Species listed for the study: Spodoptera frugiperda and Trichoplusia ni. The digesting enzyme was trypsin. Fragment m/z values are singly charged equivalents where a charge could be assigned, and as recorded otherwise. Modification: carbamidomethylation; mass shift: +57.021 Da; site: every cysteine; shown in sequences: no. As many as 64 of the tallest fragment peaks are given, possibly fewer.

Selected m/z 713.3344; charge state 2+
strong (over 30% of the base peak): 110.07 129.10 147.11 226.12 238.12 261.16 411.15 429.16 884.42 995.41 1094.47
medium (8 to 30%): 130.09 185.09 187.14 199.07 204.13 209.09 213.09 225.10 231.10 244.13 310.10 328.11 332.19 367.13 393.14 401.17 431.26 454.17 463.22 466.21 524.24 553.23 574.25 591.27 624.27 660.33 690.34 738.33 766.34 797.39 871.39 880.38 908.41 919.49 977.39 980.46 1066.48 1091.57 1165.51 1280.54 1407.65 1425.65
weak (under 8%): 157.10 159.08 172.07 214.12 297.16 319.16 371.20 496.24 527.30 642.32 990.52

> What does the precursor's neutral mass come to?
From (m/z − 1.00728) × 2 we get 1424.654 Da.

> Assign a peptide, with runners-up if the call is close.
* [-17.0265]-QSETISHNDVANK - firm

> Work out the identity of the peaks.
110.07: immonium H
129.10: y1-H2O
130.09: y1-NH3
147.11: y1
199.07: b2
213.09: internal-ET-H2O
225.10: internal-SH
231.10: internal-ET
244.13: y2-NH3
261.16: y2
310.10: b3-H2O
328.11: b3
332.19: y3
367.13: internal-HND
401.17: a4
411.15: b4-H2O
429.16: b4
431.26: y4
454.17: internal-SHND
466.21: internal-HNDV
524.24: b5-H2O
574.25: b11-H2O(2+)
642.32: y6-H2O
660.33: y6
766.34: b7
797.39: y7
880.38: b8
884.42: y8
977.39: b9-H2O
995.41: b9
1066.48: a10
1094.47: b10
1165.51: b11
1425.65: precursor

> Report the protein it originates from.
Pulmonary surfactant-associated protein B (LOC118265213, A0A9R0EA71, Spodoptera frugiperda), residues 59 to 71.

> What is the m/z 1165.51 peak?
That's b11 at m/z 1165.51, in other words the first 11 residues (QSETISHNDVA), charge 1+.

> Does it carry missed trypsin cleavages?
No missed cleavages.

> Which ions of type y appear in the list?
y1, y2, y3, y4, y6, y7 and y8.